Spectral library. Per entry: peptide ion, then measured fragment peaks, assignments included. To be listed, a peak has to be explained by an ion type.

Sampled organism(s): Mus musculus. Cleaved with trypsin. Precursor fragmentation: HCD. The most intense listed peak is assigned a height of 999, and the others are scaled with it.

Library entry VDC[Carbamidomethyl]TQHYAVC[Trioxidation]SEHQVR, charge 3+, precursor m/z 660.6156
136.076 207 imm(Y)
158.093 143 y(1)-NH3
175.119 999 y(1)
187.108 201 a(2)
270.157 219 y(4)(2+)
274.188 278 y(2)
378.193 616 y(6)(2+)
402.246 414 y(3)
453.691 301 y(7)(2+)
503.229 145 y(8)(2+)
539.307 578 y(4)
651.330 281 y(5)-NH3
668.346 245 y(5)
688.803 147 y(11)(2+)
755.382 349 y(6)
803.360 158 y(13)(2+)
883.369 180 y(14)(2+)
906.364 413 y(7)
940.890 321 y(15)(2+)
975.398 358 b(8)
1005.439 150 y(8)
1074.464 213 b(9)
1076.480 189 y(9)
Confidence: probable